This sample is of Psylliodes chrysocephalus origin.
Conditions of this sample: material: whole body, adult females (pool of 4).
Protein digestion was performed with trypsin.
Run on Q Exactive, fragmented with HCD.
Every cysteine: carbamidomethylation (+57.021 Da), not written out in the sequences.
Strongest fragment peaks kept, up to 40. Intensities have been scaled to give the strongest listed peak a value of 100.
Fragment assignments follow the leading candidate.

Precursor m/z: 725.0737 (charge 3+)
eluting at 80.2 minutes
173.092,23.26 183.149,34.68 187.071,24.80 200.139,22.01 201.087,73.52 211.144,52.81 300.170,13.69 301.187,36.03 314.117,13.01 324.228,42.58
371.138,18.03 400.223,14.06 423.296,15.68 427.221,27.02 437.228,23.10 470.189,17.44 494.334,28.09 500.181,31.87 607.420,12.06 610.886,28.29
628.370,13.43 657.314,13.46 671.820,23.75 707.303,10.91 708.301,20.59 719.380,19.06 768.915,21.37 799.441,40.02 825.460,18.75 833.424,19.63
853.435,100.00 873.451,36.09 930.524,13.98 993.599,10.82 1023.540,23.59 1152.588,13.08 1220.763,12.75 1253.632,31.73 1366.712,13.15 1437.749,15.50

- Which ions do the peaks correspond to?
    173.092 a2
  201.087 b2
  324.228 internal-IPL
  423.296 internal-PLIV
  427.221 y7++
  494.334 internal-PLIVA
  607.420 internal-PLIVAI
  657.314 y5
  719.380 y13++
  768.915 y14++
  825.460 y15++
  853.435 y7
  930.524 y17++
  1023.540 y9
  1152.588 y10
  1253.632 y11
  1366.712 y12
  1437.749 y13

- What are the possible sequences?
  1. AEIPLIVAITEGIPVHDMVR, 0.99